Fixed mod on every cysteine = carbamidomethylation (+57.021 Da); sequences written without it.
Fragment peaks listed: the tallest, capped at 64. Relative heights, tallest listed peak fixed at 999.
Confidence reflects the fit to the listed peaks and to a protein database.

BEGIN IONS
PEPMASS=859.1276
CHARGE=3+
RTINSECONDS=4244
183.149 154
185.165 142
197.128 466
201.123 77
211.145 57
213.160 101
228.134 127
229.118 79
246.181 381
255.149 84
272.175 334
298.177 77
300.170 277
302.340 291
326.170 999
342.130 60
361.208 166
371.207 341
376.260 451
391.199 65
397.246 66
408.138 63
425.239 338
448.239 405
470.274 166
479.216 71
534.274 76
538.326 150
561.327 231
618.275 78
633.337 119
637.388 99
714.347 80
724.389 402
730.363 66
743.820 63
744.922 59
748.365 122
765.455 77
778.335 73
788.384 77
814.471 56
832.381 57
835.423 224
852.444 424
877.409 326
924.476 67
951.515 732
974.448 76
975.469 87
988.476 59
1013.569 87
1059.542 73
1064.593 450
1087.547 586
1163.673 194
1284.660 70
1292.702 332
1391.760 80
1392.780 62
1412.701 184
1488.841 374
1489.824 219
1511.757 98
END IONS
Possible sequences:
* WLAVYDEPIPVEVLVQYISDVK - 99%
Modified residues: none
Calculated monoisotopic mass: 2574.3621 Da
Explained intensity: 82%
Bond coverage: 19 of 21
Precursor neutral mass: 2574.361 Da
Order not shown by the fragments: W1-L2, V21-K22
Explained peaks:
* 183.149 = internal PI-CO
* 185.165 = internal VL-CO
* 197.128 = internal PV
* 201.123 = internal IS
* 211.145 = internal PI
* 213.160 = internal VL
* 228.134 = internal VQ
* 229.118 = internal VE
* 246.181 = y2
* 272.175 = a2
* 300.170 = b2
* 326.170 = internal PVE
* 342.130 = internal DEP
* 361.208 = y3
* 371.207 = b3
* 391.199 = internal VQY
* 408.138 = internal YDE
* 425.239 = internal PVEV
* 448.239 = y4
* 470.274 = b4
* 479.216 = internal YISD
* 538.326 = internal PVEVL
* 561.327 = y5
* 633.337 = b5
* 637.388 = internal PVEVLV
* 724.389 = y6
* 730.363 = b6-H2O
* 744.922 = y13 2+
* 748.365 = b6
* 835.423 = y7-NH3
* 852.444 = y7
* 877.409 = b7
* 951.515 = y8
* 974.448 = b8
* 1059.542 = a9
* 1064.593 = y9
* 1087.547 = b9
* 1163.673 = y10
* 1292.702 = y11
* 1391.760 = y12
* 1412.701 = b12
* 1488.841 = y13
* 1511.757 = b13

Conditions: organism=Giardia duodenalis assemblage B. Experimental condition: strain: WBC6; material: trophozoites; genotype: wild type (untransfected); medium: modified TYI-S-33. Digestion of the proteins employed trypsin. Acquisition details: instrument Q Exactive HF, fragmentation HCD.